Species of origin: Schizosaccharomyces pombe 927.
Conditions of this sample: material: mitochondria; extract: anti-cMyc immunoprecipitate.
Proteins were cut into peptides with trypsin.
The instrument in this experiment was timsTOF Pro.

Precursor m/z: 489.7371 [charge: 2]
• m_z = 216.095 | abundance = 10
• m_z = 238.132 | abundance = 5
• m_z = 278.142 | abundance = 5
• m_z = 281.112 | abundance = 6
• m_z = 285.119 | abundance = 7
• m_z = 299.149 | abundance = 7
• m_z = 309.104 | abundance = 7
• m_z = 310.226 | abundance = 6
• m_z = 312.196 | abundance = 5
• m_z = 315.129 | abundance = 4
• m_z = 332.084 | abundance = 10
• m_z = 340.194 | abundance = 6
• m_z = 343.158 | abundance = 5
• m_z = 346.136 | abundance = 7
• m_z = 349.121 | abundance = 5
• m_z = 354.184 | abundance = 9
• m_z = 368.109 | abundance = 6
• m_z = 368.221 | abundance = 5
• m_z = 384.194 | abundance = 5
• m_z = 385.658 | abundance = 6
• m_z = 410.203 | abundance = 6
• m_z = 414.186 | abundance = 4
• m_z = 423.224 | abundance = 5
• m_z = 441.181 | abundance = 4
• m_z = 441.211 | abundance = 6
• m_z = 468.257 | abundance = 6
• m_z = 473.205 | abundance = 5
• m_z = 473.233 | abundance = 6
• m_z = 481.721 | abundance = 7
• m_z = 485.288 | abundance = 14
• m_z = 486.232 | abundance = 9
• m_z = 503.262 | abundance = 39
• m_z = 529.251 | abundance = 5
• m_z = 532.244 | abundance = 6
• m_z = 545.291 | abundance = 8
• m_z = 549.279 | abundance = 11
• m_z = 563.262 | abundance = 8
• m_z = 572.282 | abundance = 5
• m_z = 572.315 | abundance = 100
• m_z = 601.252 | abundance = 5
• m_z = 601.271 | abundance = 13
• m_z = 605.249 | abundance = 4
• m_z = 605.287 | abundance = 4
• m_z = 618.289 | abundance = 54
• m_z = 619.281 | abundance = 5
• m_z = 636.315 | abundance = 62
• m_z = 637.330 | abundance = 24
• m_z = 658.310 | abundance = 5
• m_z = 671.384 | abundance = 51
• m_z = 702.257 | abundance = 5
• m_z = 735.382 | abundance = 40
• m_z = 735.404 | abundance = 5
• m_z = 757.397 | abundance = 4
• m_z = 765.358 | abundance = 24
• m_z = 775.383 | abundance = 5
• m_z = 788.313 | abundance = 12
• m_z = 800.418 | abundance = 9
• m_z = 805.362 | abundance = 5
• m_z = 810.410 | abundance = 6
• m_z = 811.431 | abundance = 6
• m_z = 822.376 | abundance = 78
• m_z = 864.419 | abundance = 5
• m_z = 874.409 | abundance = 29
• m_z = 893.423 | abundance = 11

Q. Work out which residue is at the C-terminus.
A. The residue is arginine (R).

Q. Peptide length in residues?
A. A total of 8 residues.

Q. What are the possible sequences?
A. NEVSNM[Oxidation]LR
Certainty: almost certain

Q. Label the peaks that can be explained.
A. 216.095 is a2, 343.158 is b3, 549.279 is y4, 572.315 is y5-CH4SO, 619.281 is y5-NH3, 636.315 is y5, 671.384 is y6-CH4SO, 735.382 is y6, 800.418 is y7-CH4SO, 864.419 is y7

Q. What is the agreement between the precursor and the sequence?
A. Calc. m/z 489.7373, error -0.4 ppm.

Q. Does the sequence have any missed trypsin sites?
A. The peptide contains none.

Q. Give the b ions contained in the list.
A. b3.

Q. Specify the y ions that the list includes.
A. y4, y5, y6 and y7.